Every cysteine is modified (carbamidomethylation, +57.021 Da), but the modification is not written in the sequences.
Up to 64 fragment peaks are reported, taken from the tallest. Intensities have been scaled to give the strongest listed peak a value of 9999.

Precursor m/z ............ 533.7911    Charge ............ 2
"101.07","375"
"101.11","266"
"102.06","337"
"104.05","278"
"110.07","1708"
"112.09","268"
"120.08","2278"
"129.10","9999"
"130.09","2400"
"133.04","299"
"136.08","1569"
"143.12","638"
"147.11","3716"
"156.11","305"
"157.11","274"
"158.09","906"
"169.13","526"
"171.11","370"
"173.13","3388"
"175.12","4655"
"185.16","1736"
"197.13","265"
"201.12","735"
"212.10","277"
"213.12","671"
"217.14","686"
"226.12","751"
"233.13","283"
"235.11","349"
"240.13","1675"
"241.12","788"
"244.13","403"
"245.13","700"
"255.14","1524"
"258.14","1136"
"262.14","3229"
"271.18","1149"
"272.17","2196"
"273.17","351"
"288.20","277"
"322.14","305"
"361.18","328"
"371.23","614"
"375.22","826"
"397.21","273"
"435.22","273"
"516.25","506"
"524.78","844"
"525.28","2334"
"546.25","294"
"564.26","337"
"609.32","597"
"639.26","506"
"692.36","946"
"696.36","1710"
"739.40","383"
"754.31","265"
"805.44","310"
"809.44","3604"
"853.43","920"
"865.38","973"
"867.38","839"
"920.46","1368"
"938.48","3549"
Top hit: KELSSFIDK
Probability: 99%
Mods: none; Chemical formula: C48H79N11O16; Calculated monoisotopic mass: 1065.5706 Da; Matched intensity: 63%; Backbone bonds with an ion: 7 of 8; Taxon: Homo sapiens; Residues whose order the peaks leave open: S5-F6
What each peak is:
"101.07","375" ?
"101.11","266" a1
"102.06","337" Imm-E
"104.05","278" ?
"110.07","1708" ?
"112.09","268" ?
"120.08","2278" Imm-F
"129.10","9999" y1-H2O
"130.09","2400" y1-NH3
"133.04","299" ?
"136.08","1569" ?
"143.12","638" ?
"147.11","3716" y1
"156.11","305" ?
"157.11","274" ?
"158.09","906" ?
"169.13","526" ?
"171.11","370" ?
"173.13","3388" internal LS-CO
"175.12","4655" ?
"185.16","1736" ?
"197.13","265" ?
"201.12","735" internal LS
"212.10","277" ?
"213.12","671" ?
"217.14","686" ?
"226.12","751" ?
"233.13","283" ?
"235.11","349" internal SF
"240.13","1675" b2-H2O
"241.12","788" b2-NH3
"244.13","403" y2-H2O
"245.13","700" ?
"255.14","1524" ?
"258.14","1136" b2
"262.14","3229" y2
"271.18","1149" ?
"272.17","2196" ?
"273.17","351" ?
"288.20","277" ?
"322.14","305" internal SSF
"361.18","328" ?
"371.23","614" b3
"375.22","826" y3
"397.21","273" ?
"435.22","273" internal LSSF
"516.25","506" ?
"524.78","844" prec-H2O++
"525.28","2334" prec-NH3++
"546.25","294" ?
"564.26","337" ?
"609.32","597" y5
"639.26","506" ?
"692.36","946" b6
"696.36","1710" y6
"739.40","383" ?
"754.31","265" ?
"805.44","310" b7
"809.44","3604" y7
"853.43","920" ?
"865.38","973" ?
"867.38","839" ?
"920.46","1368" b8
"938.48","3549" y8

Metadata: Taxonomy: Homo sapiens. Conditions of this sample: material: tumor tissue; clinical group: adamantinomatous craniopharyngioma. The peptides result from digestion with trypsin. MS/MS on Q Exactive Plus, fragmentation by HCD.